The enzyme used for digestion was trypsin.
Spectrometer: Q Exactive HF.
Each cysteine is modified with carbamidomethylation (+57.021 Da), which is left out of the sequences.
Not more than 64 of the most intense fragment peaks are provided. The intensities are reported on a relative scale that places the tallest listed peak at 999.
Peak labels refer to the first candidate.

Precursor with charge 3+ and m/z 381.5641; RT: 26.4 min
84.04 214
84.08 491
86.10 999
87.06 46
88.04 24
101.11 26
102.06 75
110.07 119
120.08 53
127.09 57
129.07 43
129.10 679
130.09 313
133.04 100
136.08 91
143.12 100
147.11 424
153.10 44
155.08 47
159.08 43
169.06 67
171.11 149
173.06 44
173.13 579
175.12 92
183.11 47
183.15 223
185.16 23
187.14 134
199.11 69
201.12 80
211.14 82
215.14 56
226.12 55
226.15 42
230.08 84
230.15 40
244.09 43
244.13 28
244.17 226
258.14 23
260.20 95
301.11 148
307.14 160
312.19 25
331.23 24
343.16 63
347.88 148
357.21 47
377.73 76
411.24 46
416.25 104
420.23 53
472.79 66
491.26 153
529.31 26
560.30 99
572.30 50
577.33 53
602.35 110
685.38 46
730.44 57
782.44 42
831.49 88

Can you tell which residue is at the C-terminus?
Lysine, symbol K.

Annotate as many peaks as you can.
147.11 is y1 +K, 260.20 is y2 +I, 244.17 is y4^2+ +QV, 602.35 is y5 +D, 730.44 is y6 +K, 831.49 is y7 +T, 416.25 is y7^2+, 472.79 is y8^2+ +L, 347.88 is y9^3+ +P, 199.11 is b2 +TP, 312.19 is b3 +L, 129.10 is y1-H2O, 130.09 is y1-NH3, 357.21 is y6-NH3^2+, 171.11 is a2, 343.16 is internal-DQV, 84.04 is immonium Q-NH3, 84.08 is immonium K-NH3, 86.10 is immonium L/I, 88.04 is immonium D, 101.11 is immonium K

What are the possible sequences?
TPLTKDQVIK - confident